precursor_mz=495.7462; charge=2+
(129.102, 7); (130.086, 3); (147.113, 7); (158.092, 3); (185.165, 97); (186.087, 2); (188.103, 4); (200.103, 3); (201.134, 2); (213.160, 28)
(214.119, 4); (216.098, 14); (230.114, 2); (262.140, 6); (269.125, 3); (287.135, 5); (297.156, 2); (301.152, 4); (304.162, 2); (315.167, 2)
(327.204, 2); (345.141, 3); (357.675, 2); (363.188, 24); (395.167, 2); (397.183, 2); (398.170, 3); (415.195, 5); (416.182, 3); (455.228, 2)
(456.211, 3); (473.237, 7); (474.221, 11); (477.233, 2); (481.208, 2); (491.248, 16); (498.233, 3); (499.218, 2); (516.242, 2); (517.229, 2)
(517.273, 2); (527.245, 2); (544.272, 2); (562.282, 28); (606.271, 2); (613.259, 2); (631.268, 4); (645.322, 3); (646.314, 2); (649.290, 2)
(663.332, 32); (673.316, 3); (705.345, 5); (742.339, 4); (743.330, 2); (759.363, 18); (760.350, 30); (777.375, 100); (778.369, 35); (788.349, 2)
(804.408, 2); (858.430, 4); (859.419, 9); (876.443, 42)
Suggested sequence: EKSENNAAK
Confidence: fairly high, 90%
Modifications: none
Elemental formula: C39H67N13O17
Monoisotopic mass: 989.4778 Da
Precursor mass error: +0.1 ppm
Explained intensity: 5%
Cleavages seen: 3 of 8
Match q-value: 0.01
Observed mass: 989.478 Da
Residues whose order the peaks leave open: E1-S3, N5-A8
Marked peaks:
(129.102, 7) y1-H2O; (130.086, 3) y1-NH3; (147.113, 7) y1; (158.092, 3) ?; (185.165, 97) ?; (186.087, 2) ?; (188.103, 4) ?; (200.103, 3) ?; (201.134, 2) ?; (213.160, 28) ?
(214.119, 4) ?; (216.098, 14) ?; (230.114, 2) ?; (262.140, 6) ?; (269.125, 3) ?; (287.135, 5) ?; (297.156, 2) ?; (301.152, 4) ?; (304.162, 2) ?; (315.167, 2) ?
(327.204, 2) ?; (345.141, 3) ?; (357.675, 2) ?; (363.188, 24) ?; (395.167, 2) ?; (397.183, 2) ?; (398.170, 3) ?; (415.195, 5) ?; (416.182, 3) ?; (455.228, 2) ?
(456.211, 3) b4-H2O; (473.237, 7) ?; (474.221, 11) b4; (477.233, 2) ?; (481.208, 2) ?; (491.248, 16) ?; (498.233, 3) ?; (499.218, 2) ?; (516.242, 2) ?; (517.229, 2) ?
(517.273, 2) y5; (527.245, 2) ?; (544.272, 2) ?; (562.282, 28) ?; (606.271, 2) ?; (613.259, 2) ?; (631.268, 4) ?; (645.322, 3) ?; (646.314, 2) y6; (649.290, 2) ?
(663.332, 32) ?; (673.316, 3) ?; (705.345, 5) ?; (742.339, 4) ?; (743.330, 2) ?; (759.363, 18) ?; (760.350, 30) ?; (777.375, 100) ?; (778.369, 35) ?; (788.349, 2) ?
(804.408, 2) ?; (858.430, 4) ?; (859.419, 9) ?; (876.443, 42) ?
Probable second peptide in the scan: IVNTAQTDK (2+), giving 213.160 = b2 | 262.140 = y2 | 327.204 = b3 | 363.188 = y3 | 491.248 = y4 | 562.282 = y5 | 663.332 = y6 | 777.375 = y7 | 876.443 = y8

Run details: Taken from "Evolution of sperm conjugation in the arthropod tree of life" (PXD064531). Sample details: organism: Cuerna striata; material: spermatostyles (pooled from several males); extract: SDS-PAGE gel slice, in-gel tryptic digest; fraction: gel slice 2. Digestion: trypsin. Instrument for these spectra: Orbitrap Fusion Lumos.